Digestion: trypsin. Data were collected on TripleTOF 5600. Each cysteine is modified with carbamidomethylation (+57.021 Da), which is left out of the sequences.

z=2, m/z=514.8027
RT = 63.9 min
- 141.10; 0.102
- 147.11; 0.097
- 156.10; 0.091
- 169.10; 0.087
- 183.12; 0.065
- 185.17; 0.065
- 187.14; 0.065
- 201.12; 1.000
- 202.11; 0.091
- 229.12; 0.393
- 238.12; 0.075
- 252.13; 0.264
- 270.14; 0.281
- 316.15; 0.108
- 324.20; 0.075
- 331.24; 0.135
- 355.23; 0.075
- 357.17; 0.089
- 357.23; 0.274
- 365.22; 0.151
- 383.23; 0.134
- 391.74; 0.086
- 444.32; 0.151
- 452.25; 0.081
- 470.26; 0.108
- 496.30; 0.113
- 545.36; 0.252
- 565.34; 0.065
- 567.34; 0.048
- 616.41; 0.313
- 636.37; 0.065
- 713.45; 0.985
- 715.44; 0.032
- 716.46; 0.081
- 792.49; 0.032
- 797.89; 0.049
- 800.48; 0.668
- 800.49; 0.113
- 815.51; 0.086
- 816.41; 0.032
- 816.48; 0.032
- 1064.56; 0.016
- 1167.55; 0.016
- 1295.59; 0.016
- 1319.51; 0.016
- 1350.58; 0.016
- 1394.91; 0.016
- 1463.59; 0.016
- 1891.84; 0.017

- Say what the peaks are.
  147.11 (y1 +K), 331.24 (y3 +LA), 444.32 (y4 +L), 545.36 (y5 +T), 616.41 (y6 +A), 713.45 (y7 +P), 357.23 (y7 2+), 800.49 (y8 +S), 229.12 (b2 +DL), 316.15 (b3 +S), 391.74 (y8-H2O 2+), 201.12 (a2), 252.13 (int PAT-H2O), 270.14 (int PAT)

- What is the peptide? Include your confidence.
  DLSPATLLAK [99%]

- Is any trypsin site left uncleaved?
  The peptide contains none.

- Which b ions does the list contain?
  b2 and b3.

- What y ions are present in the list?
  y1, y3, y4, y5, y6, y7 and y8.

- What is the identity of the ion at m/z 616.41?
  m/z 616.41 is assigned as y6, that is, the last 6 residues (ATLLAK), charge 1+.